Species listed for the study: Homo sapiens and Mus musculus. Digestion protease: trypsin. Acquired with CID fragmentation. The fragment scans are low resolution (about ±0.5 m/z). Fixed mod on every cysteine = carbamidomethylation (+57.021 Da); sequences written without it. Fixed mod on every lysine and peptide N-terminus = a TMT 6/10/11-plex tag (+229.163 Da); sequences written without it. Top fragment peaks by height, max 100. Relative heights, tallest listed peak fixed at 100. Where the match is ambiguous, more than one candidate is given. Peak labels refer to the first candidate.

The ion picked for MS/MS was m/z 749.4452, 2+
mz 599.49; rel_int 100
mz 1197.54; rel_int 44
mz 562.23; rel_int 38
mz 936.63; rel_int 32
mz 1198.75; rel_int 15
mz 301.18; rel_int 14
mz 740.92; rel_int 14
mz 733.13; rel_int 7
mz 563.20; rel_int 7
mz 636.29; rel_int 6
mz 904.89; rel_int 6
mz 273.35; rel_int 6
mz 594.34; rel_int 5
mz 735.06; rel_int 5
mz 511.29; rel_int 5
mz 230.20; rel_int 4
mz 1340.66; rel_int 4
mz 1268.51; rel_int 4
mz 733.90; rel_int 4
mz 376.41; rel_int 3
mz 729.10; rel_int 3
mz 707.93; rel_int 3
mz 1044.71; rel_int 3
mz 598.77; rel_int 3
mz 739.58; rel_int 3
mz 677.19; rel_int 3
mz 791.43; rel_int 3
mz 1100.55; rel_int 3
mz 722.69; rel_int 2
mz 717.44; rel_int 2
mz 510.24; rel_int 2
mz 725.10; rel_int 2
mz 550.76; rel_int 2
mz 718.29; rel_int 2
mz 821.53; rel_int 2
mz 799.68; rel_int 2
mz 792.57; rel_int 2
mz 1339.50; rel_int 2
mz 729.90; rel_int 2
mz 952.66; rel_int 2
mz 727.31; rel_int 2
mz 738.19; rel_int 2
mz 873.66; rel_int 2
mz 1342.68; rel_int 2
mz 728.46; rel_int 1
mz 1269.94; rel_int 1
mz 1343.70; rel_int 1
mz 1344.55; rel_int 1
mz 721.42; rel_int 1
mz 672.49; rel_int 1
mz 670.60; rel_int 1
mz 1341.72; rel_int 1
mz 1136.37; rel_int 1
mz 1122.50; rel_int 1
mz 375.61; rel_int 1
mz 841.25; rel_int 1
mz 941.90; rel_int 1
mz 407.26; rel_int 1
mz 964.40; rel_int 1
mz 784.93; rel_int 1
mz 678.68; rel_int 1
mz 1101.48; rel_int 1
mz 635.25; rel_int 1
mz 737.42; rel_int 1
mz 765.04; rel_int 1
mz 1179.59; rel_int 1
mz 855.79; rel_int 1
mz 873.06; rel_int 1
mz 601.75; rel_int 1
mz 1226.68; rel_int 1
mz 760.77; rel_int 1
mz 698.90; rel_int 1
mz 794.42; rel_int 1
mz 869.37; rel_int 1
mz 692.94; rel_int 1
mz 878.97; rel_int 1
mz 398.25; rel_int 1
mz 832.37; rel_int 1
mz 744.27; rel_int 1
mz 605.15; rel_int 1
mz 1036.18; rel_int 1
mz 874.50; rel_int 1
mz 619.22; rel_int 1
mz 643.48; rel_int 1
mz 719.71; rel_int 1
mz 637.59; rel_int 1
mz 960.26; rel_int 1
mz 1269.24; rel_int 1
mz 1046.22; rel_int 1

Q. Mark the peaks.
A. 273.35 = a1 | 301.18 = b1 | 376.41 = y1 | 550.76 = y7²⁺ | 562.23 = y2 | 563.20 = y2+i | 594.34 = b4 | 599.49 = y8²⁺ | 791.43 = y4 | 936.63 = b7 | 1100.55 = y7 | 1101.48 = y7+i | 1197.54 = y8

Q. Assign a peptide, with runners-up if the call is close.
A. APPVLNDWK - secure, 99%

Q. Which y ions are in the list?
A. y1, y2, y4, y7 and y8.

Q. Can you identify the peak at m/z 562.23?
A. You are looking at y2 at m/z 562.23, which corresponds to the last 2 residues (WK), charge 1+.